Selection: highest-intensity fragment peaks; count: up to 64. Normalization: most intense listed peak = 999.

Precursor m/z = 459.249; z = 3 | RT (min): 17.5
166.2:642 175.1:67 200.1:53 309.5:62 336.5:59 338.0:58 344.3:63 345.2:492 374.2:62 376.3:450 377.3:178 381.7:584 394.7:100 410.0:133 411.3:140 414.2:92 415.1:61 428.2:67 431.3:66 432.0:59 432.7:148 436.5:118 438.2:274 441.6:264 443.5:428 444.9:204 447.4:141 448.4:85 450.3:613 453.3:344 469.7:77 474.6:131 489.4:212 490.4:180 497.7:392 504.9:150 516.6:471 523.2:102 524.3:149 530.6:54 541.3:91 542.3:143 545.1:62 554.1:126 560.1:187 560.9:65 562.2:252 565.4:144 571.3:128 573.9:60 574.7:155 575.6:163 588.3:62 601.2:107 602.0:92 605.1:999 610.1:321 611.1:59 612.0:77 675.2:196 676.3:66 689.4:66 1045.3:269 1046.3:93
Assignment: [TMT6plex]-TC[Carbamidomethyl]PLSWVQR [50%]
Neutral mass: 1374.725 Da
Matched peaks:
166.2 b1(2+)
175.1 y1
338.0 y5(2+)
394.7 y6(2+) or b5(2+)
443.5 y7(2+)
453.3 precursor-18(3+)
523.2 y8(2+)
571.3 y4-17 or b3-17
675.2 y5
676.3 y5+i

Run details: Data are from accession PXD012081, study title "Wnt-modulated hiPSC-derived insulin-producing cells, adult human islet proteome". The sample was taken from Homo sapiens. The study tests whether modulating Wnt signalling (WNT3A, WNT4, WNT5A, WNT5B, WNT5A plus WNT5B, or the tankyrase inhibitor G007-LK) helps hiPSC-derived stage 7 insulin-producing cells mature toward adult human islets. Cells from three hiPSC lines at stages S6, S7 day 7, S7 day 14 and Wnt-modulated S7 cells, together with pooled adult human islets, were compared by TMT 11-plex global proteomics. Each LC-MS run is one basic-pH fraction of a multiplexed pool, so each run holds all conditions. Conditions of this sample: run type: fraction series; material: hiPSC-derived pancreatic endocrine cells and adult pancreatic islets (mixed in TMT pool); extract: basic pH reversed-phase peptide fraction. The proteins had been digested by trypsin. For these measurements the instrument was Orbitrap Fusion and fragmentation was done by CID. The fragment scans are low resolution (about ±0.5 m/z).